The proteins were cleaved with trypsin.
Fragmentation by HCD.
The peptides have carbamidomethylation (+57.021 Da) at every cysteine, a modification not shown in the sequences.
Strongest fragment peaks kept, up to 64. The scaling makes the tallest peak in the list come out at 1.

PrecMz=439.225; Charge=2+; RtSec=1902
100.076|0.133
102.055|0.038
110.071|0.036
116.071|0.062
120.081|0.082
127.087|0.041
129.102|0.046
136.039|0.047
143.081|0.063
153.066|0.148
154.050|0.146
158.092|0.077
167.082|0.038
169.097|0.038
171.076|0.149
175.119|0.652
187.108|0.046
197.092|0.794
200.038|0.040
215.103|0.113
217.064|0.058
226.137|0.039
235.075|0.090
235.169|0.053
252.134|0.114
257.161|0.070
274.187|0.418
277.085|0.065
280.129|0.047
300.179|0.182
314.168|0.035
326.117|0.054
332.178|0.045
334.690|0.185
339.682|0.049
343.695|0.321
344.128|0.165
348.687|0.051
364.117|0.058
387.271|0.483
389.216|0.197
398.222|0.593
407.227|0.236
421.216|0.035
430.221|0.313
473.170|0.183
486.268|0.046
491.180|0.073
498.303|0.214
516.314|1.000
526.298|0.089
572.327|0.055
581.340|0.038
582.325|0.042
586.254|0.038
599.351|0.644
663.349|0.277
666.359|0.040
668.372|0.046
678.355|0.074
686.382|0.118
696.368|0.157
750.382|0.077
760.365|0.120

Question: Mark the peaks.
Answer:
100.08	a1+
102.06	E immonium
158.09	y1-NH3+
175.12	y1+
187.11	a2+
197.09	b2-H2O+
215.10	b2+
217.06	SM[Oxidation]-H2O internal
235.08	SM[Oxidation] internal
257.16	y2-NH3+
274.19	y2+
277.09	M[Oxidation]E internal
300.18	y5-CH4SO++
332.18	y5++
344.13	b3-H2O+
364.12	SM[Oxidation]E internal
387.27	y3+
407.23	precursor-CH4SO++
430.22	precursor-H2O++
473.17	b4-H2O+
491.18	b4+
498.30	y4-H2O+
516.31	y4+
586.25	b5-H2O+
599.35	y5-CH4SO+
663.35	y5+
686.38	y6-CH4SO+
750.38	y6+

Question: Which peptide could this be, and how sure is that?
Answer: [Formyl]-VSM[Oxidation]ELVR
Conf.: fairly confident, 90%

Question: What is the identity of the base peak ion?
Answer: Peak m/z 516.314 -> y4+: the last 4 residues (ELVR), charge 1+.

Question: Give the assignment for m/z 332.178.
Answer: m/z 332.178 is identified as y5++, representing the last 5 residues (MELVR), charge 2+.

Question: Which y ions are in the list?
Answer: y1, y2, y3, y4, y5 and y6.

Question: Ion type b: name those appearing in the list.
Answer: b2 and b4.